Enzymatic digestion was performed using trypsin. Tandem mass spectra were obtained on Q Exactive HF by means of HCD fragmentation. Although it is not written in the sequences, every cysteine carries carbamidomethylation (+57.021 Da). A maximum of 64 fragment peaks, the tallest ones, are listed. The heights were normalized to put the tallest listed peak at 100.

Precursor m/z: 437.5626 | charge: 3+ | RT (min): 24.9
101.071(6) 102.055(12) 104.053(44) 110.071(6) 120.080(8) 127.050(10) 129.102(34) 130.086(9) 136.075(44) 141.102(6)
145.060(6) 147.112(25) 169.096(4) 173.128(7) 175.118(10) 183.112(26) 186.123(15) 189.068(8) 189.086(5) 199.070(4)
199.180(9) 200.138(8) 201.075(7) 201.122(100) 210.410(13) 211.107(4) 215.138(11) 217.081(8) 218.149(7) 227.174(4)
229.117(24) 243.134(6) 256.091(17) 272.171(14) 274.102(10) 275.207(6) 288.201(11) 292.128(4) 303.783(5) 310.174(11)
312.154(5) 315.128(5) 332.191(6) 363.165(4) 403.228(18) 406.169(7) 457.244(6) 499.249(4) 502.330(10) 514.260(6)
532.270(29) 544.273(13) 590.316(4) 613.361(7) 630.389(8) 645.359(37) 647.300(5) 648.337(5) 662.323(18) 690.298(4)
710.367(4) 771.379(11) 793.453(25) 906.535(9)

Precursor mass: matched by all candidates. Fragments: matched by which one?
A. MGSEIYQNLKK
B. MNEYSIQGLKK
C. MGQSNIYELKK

A: MGSEIYQNLKK. Number of matched b and y ions: 8 for A, 3 for B and 4 for C.

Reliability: 0.99
Labelled peaks: 147.112 -> y1, 275.207 -> y2, 502.330 -> y4, 630.389 -> y5, 793.453 -> y6, 906.535 -> y7, 590.316 -> y10 2+, 189.068 -> b2, 129.102 -> y1-H2O, 130.086 -> y1-NH3, 613.361 -> y5-NH3, 256.091 -> internal-GSE-H2O, 274.102 -> internal-GSE, 406.169 -> internal-YQN, 101.071 -> Q immonium, 102.055 -> E immonium, 104.053 -> M immonium, 136.075 -> Y immonium